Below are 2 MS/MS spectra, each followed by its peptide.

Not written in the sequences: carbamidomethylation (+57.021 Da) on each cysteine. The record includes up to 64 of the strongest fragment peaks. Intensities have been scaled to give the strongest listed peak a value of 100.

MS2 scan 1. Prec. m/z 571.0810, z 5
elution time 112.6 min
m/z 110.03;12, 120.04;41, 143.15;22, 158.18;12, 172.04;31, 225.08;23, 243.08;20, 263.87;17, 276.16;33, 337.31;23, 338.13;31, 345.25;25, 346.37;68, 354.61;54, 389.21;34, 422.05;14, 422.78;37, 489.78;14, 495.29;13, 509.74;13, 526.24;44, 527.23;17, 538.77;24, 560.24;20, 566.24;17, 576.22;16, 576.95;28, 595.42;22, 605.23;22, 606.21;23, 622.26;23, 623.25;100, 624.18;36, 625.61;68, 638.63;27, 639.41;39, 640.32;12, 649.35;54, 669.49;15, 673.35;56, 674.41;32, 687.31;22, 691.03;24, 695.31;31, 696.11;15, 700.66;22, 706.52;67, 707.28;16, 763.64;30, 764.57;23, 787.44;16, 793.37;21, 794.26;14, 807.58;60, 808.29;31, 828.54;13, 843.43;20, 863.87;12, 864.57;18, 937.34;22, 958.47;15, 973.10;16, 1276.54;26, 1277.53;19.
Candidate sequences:
1) GAHN(+0.98)GQGLGNAFLSHISACDGIFHLTR	very likely
2) GAHNGQ(+0.98)GLGNAFLSHISACDGIFHLTR	long shot
Matched peaks for the first candidate: 110.03 = immonium H, 120.04 = immonium F, 263.87 = y(4)^2, 276.16 = y(2), 337.31 = y(5)^2, 389.21 = y(3), 489.78 = b(11)^2, 509.74 = y(13)^3, 526.24 = y(4), 527.23 = y(4) iso1, 538.77 = y(14)^3, 566.24 = b(6), 595.42 = y(10)^2, 605.23 = b(7)-18, 606.21 = b(7)-17, 623.25 = b(7), 624.18 = b(7) iso1, 625.61 = y(16)^3, 649.35 = y(17)^3, 673.35 = y(5), 674.41 = y(5) iso1, 687.31 = y(18)^3, 695.31 = y(12)^2, 763.64 = y(13)^2, 793.37 = b(9), 807.58 = y(14)^2, 843.43 = y(7), 863.87 = y(15)^2, 937.34 = y(16)^2, 958.47 = y(8), 973.10 = y(17)^2, 1276.54 = y(11), 1277.53 = y(11) iso1

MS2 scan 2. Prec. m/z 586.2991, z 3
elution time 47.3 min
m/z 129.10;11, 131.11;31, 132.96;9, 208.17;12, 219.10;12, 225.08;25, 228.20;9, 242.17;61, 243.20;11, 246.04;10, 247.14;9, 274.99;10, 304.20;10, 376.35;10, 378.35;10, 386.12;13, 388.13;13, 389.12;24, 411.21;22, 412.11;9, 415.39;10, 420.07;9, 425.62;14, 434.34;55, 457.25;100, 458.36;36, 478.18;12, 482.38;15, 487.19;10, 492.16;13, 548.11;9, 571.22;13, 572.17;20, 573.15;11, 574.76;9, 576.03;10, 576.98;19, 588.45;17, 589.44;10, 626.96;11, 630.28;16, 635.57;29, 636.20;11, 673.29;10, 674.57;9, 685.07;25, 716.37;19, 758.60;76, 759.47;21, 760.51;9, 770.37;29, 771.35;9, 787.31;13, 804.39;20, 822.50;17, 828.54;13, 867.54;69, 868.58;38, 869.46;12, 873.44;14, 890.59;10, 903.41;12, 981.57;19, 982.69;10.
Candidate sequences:
1) IQFVGACNPPTDPGRK	near certain
Matched peaks: 129.10 = y(1)-18, 225.08 = b(2)-17, 242.17 = b(2), 389.12 = b(3), 434.34 = y(8)^2, 457.25 = y(4), 458.36 = y(4) iso1, 571.22 = y(10)^2, 572.17 = y(5), 635.57 = y(12)^2, 673.29 = y(6), 685.07 = y(13)^2, 758.60 = y(14)^2, 770.37 = y(7), 771.35 = y(7) iso1, 822.50 = y(15)^2, 867.54 = y(8), 868.58 = y(8) iso1, 981.57 = y(9), 982.69 = y(9) iso1

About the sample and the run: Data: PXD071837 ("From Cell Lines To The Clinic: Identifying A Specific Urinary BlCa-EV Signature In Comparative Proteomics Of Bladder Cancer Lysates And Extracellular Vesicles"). Source species: Homo sapiens. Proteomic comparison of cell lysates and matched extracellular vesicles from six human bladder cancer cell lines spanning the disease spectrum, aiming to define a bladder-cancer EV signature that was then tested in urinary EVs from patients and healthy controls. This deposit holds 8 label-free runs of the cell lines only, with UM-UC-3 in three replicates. The proteins were cleaved with trypsin. The peptide ions were fragmented by HCD; the mass spectrometer was Orbitrap Eclipse. MS2 resolution: low (0.5 m/z tolerance).